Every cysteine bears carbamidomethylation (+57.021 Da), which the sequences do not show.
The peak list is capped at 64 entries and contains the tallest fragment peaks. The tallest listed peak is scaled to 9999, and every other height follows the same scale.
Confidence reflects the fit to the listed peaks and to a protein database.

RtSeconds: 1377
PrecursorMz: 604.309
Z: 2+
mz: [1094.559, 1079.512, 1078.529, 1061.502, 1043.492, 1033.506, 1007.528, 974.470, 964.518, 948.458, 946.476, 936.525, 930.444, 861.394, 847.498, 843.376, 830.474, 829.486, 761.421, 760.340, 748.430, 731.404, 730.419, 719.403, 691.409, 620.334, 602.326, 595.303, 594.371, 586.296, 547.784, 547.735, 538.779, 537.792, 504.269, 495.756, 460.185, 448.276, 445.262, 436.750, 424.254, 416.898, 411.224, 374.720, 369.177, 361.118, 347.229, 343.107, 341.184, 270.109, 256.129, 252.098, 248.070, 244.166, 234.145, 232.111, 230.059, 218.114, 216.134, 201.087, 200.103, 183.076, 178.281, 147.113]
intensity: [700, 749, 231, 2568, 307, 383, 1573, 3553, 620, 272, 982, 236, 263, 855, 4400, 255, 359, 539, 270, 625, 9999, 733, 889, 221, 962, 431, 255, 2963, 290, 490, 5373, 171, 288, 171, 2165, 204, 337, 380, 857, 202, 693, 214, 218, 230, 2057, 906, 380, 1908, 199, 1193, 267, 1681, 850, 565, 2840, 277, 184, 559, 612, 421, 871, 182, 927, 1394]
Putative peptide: [Acetyl]-ASCVGSRTLSK
Match confidence: 0.99
Calculated monoisotopic mass: 1206.6027 Da
Matched intensity: 78%
Bond coverage: 9 of 10
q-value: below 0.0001
Observed mass: 1206.603 Da
Stretches of unproven order: S6-R7
Interpreted peaks: y1 (147.113) | b2-H2O (183.076) | b2 (201.087) | y2-H2O (216.134) | internal SC-H2O (230.059) | y2 (234.145) | internal SC (248.070) | b3-H2O (343.107) | y3 (347.229) | b3 (361.118) | y7++ (374.720) | y8++ (424.254) | y4 (448.276) | b4 (460.185) | y9-NH3++ (495.756) | y9++ (504.269) | y10-H2O++ (538.779) | y10++ (547.784) | parent-H2O++ (595.303) | y6 (691.409) | y7-H2O (730.419) | y7-NH3 (731.404) | y7 (748.430) | b7 (760.340) | y8-H2O (829.486) | y8-NH3 (830.474) | b8-H2O (843.376) | y8 (847.498) | b8 (861.394) | a9 (946.476) | b9 (974.470) | y9 (1007.528) | a10 (1033.506) | b10-H2O (1043.492) | b10 (1061.502) | y10 (1094.559)

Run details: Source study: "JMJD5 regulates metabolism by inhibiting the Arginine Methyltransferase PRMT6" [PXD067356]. Organisms in this study: Homo sapiens and Mus musculus. Sample conditions: genotype: JMJD5 catalytically dead mutant. The protein sample was treated with trypsin for digestion. Which instrument and fragmentation? Orbitrap Fusion Lumos and HCD.